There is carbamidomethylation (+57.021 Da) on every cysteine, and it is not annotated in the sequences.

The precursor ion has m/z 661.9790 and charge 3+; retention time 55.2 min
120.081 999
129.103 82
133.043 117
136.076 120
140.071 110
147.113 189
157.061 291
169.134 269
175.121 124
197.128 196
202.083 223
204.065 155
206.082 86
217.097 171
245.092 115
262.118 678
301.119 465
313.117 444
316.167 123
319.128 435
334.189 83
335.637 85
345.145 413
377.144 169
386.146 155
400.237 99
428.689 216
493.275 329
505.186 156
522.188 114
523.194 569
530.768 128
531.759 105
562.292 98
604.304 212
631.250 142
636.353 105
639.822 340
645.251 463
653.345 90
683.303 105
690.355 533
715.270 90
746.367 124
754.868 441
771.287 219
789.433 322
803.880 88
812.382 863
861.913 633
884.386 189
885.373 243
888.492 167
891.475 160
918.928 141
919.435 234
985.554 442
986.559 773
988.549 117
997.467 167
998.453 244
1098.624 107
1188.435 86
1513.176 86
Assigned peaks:
* 175.121 = y1 +R
* 400.237 = y3 +PQ
* 530.768 = y9^2
* 604.304 = y10^2 +F
* 639.822 = y11^2 +A
* 690.355 = y12^2 +T
* 754.868 = y13^2 +E
* 812.382 = y14^2 +D
* 861.913 = y15^2 +V
* 918.928 = y16^2 +N
* 262.118 = b2 +FN
* 746.367 = y13-NH3^2
* 803.880 = y14-NH3^2
* 245.092 = b2-NH3
* 120.081 = imm F
* 919.435 = y16^2 iso1
Best candidate: FNVDETAFTGAW(+31.99)GRPQR (prob. 80%)
Observed mass: 1982.915 Da

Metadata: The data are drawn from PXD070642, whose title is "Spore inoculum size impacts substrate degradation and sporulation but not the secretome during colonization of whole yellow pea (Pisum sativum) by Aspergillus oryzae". Species in the dataset: Lathyrus oleraceus and Aspergillus oryzae RIB40. Sample conditions: material: aqueous extract of colonized pea; time: 7 days; medium: whole yellow pea (solid-state fermentation). Peptides were generated by digestion with trypsin. Data acquired on Orbitrap Exploris 480.